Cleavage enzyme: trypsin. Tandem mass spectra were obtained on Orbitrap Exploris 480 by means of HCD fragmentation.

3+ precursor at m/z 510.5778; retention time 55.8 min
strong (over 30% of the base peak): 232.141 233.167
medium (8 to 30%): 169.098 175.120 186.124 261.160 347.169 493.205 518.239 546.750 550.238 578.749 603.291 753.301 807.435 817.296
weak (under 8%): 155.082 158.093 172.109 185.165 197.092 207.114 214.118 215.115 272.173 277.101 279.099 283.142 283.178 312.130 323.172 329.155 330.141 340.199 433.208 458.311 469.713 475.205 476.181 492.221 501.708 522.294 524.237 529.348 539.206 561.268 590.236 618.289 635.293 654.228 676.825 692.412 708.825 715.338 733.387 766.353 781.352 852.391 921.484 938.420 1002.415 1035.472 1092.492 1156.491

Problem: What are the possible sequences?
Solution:
  IFLGPK[+57.0215]YDC[+57.0215]M[+15.9949]GR [probable]

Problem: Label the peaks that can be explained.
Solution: 155.082 is int(GP), 158.093 is y1-NH3, 175.120 is y1, 215.115 is y2-NH3, 232.141 is y2, 233.167 is a2, 261.160 is b2, 279.099 is int(YD), 283.178 is int(PK[+57.0215]), 340.199 is int(GPK[+57.0215]), 469.713 is y7-CH4SO++, 501.708 is y7++, 518.239 is y8-CH4SO++, 539.206 is y4, 546.750 is y9-CH4SO++, 550.238 is y8++, 561.268 is int(PK[+57.0215]YD), 578.749 is y9++, 590.236 is y5-CH4SO, 603.291 is y10-CH4SO++, 635.293 is y10++, 676.825 is y11-CH4SO++, 708.825 is y11++, 753.301 is y6-CH4SO, 817.296 is y6, 938.420 is y7-CH4SO, 1002.415 is y7, 1035.472 is y8-CH4SO, 1092.492 is y9-CH4SO, 1156.491 is y9

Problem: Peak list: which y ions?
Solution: y1, y2, y4, y6, y7, y8, y9, y10 and y11.

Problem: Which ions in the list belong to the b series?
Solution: b2.

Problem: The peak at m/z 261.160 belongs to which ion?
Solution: The ion observed at m/z 261.160 is b2. It represents the first 2 residues (IF), charge 1+.